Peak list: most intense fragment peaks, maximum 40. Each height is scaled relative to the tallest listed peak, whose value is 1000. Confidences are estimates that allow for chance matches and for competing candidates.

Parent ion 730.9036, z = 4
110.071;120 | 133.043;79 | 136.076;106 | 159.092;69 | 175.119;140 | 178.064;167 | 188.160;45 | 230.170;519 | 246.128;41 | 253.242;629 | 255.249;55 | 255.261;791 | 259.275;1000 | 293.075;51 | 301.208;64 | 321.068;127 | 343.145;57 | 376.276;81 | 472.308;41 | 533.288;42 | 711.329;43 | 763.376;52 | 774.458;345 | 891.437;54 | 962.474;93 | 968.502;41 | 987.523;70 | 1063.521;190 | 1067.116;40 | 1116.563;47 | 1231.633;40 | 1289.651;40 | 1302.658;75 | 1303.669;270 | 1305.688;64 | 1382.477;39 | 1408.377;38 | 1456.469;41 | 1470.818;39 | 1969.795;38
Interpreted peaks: 175.119 -> y1, 533.288 -> y4, 763.376 -> y6, 891.437 -> y7, 962.474 -> y8, 1063.521 -> y9, 301.208 -> b1, 159.092 -> imm(W), 230.170 -> intact tag
Best candidate: [TMT6plex]-AWQGK[TMT6plex]DENIK[TMT6plex]TAQTELMNR
P(correct): 90%
Close rivals: -
PTMs: a TMT 6/10/11-plex tag on the N-terminus, a TMT 6/10/11-plex tag on K5 and a TMT 6/10/11-plex tag on K10
Molecular formula: C118[13C]12H213N32[15N]3O38S
Monoisotopic mass: 2919.5845 Da
Error: +0.3 ppm
Bonds covered: 7 of 18
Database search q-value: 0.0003
Organism: Mytilus galloprovincialis
Measured neutral mass: 2919.585 Da

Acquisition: The material is from Mytilus galloprovincialis. Sample details: run type: fraction series; material: gills; mixed conditions: control, solvent control (acetone) and TDCPP 10 µg/L at 7 and 28 days; extract: high pH reversed-phase peptide fraction; fraction: fraction 6. The proteins were cleaved with trypsin. These spectra were measured on LTQ Orbitrap Elite.